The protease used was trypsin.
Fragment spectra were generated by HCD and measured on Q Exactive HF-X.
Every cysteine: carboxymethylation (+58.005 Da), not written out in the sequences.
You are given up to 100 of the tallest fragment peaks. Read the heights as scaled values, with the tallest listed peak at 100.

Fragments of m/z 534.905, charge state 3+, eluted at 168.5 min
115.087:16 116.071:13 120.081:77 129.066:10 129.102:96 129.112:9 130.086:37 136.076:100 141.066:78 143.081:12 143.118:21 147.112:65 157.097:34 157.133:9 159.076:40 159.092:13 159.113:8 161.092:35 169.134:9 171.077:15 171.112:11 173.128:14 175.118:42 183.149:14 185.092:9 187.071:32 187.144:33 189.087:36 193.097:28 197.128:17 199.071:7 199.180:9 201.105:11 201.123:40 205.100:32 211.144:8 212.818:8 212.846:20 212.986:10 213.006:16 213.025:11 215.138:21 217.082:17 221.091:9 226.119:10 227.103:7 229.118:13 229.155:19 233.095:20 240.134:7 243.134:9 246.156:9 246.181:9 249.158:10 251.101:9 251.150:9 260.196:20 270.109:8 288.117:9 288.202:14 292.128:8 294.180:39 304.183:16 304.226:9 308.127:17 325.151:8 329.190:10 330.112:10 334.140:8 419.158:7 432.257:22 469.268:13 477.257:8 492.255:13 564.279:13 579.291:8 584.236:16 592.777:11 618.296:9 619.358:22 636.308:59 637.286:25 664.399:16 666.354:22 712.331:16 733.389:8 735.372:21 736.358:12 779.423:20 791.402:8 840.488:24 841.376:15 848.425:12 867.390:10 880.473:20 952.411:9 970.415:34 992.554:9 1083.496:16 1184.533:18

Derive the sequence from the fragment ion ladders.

For precursor m/z 534.905 and charge 3+: neutral mass 1601.693 Da.

y-ion series, C-terminus onward, starting at 19.018 (water plus a proton):
y1 147.112: +128.094 = K
y2 294.180: +147.068 = F
y4 584.236: +290.056 = a gap, perhaps C(+58.01) + E
y5 712.331: +128.095 = K
y6 841.376: +129.045 = E
y7 970.415: +129.039 = E
y8 1083.496: +113.081 = L/I
Mass difference, last y ion to MH+: 519.20 = a stretch of undetermined residues

Here is the b series, read from the N-terminus and starting from a proton (1.007):
b? 187.071: +186.064 = a gap, perhaps W, or A + D, or E + G
b? 288.117: +101.046 = T
b? 419.158: +131.041 = M

From b 419.158, y 1083.496 and the neutral mass: 101.05 = T

From these steps alone: [186.064]TMTLEEK[290.056]FK. Read L as L or I.

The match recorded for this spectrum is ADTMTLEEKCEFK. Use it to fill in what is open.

186.064 Da is AD, whose residues add up to 186.064.
290.056 Da is C[Carboxymethyl]E, whose residues add up to 290.057.
The peptide's calculated mass is 1601.695 Da.

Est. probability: 99%
Peak assignments: immonium F = 120.08, y1-18 = 129.10, y1-17 = 130.09, y1 = 147.11, a2 = 159.08, b2 = 187.07, b3-18 = 270.11, b3 = 288.12, y2 = 294.18, TMT internal = 334.14, b4 = 419.16, y4 = 584.24, y9^2 = 592.78, y5 = 712.33, y6 = 841.38, y7-18 = 952.41, y7 = 970.42, y8 = 1083.50